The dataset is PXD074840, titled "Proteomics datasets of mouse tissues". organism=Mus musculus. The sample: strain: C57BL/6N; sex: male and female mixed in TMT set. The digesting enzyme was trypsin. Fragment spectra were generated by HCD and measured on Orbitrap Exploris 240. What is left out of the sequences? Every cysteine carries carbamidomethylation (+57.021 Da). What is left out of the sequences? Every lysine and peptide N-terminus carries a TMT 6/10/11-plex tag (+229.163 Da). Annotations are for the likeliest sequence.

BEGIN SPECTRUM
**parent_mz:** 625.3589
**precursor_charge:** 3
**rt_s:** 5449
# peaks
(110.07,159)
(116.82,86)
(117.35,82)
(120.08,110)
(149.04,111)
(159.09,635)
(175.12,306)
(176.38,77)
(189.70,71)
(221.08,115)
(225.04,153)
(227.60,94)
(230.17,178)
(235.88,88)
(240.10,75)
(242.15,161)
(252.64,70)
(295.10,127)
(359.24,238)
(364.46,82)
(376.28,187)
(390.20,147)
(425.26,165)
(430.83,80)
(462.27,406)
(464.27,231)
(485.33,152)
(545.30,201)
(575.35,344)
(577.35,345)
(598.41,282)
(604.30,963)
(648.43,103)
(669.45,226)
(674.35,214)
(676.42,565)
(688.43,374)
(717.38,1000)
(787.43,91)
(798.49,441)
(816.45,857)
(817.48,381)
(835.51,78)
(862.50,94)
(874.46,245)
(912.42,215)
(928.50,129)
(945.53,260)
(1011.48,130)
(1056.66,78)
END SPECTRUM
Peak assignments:
175.12: y1
230.17: whole tag
242.15: int IQ
390.20: b1
462.27: y4
464.27: y8-H2O^2
575.35: y5
604.30: b3
688.43: y6
717.38: b4
816.45: b5
817.48: y7
928.50: y8-NH3
945.53: y8
Best hit: CVDLVIQELISTVR
Chance of being right: 99%
PTMs: only the fixed ones; Theoretical neutral mass: 1873.0546 Da; Matched intensity: 48%; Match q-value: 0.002; Species: Mus musculus; Observed mass: 1873.055 Da; Order not shown by the fragments: V2-D3, S11-V13